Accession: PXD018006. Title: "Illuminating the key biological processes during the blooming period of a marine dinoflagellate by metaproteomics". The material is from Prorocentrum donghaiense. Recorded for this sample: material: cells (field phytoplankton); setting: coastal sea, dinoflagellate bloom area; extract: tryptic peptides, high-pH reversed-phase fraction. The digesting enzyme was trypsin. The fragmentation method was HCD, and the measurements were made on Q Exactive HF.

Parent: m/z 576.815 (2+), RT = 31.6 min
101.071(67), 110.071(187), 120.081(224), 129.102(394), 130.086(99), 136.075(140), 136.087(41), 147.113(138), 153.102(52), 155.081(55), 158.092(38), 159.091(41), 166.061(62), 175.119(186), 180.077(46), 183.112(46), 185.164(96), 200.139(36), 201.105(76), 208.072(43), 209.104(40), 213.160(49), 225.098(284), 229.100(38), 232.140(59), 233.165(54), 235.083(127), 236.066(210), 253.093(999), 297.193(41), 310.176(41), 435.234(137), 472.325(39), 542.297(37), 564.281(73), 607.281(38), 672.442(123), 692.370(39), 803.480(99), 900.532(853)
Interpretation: DHPMTVLLAR, 99%
PTMs: none
Chemical formula: C50H85N15O14S
Explained intensity: 59%
From protein: Uncharacterized protein (PCOR1329_LOCUS34522, A0ABN9T0Z2)
Position in protein: 72-81
Measured neutral mass: 1151.615 Da
Labelled peaks:
imm. H	110.071
y1-NH3	158.092
y1	175.119
internal-VL-CO	185.164
internal-PM-CO	201.105
internal-VL	213.160
a2	225.098
internal-PM	229.100
b2-H2O	235.083
b2	253.093
y4	472.325
internal-PMTVL	542.297
y6	672.442
y7	803.480
y8	900.532